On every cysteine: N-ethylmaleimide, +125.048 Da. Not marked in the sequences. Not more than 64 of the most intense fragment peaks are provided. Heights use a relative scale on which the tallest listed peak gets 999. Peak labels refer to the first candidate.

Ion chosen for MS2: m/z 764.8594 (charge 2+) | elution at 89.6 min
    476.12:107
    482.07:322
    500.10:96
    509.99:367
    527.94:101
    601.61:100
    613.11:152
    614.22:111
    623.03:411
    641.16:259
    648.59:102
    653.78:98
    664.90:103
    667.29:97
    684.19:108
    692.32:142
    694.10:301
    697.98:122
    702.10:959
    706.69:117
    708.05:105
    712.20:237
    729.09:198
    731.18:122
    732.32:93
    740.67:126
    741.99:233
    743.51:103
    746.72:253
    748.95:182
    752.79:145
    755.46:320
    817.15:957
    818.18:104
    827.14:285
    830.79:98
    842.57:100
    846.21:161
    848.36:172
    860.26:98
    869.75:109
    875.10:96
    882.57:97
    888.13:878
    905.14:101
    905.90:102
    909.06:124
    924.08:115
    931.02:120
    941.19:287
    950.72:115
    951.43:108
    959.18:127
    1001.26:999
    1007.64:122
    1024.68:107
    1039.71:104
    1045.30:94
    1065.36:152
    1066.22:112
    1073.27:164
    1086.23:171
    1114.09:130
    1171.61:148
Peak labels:
- 476.12: y4
- 702.10: y6 +PE
- 817.15: y7 +D
- 888.13: y8 +A
- 1001.26: y9 +L
- 527.94: b4
- 641.16: b5 +L
- 712.20: b6 +A
- 827.14: b7 +D
- 924.08: b8 +P
- 509.99: b4-H2O
- 623.03: b5-H2O
- 694.10: b6-H2O
- 500.10: a4
- 613.11: a5
- 755.46: precursor-H2O++
- 818.18: y7 isotope
Potential peptides: {"ECGILADPEGPFR": 0.99}
Modified residues: only the fixed ones
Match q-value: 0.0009
Residues the ladder does not order: E1-I4, G10-R13

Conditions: Enzyme: trypsin. Spectra were recorded on Orbitrap Fusion Lumos using CID fragmentation. Fragments were measured at unit resolution, so match them within 0.5 m/z.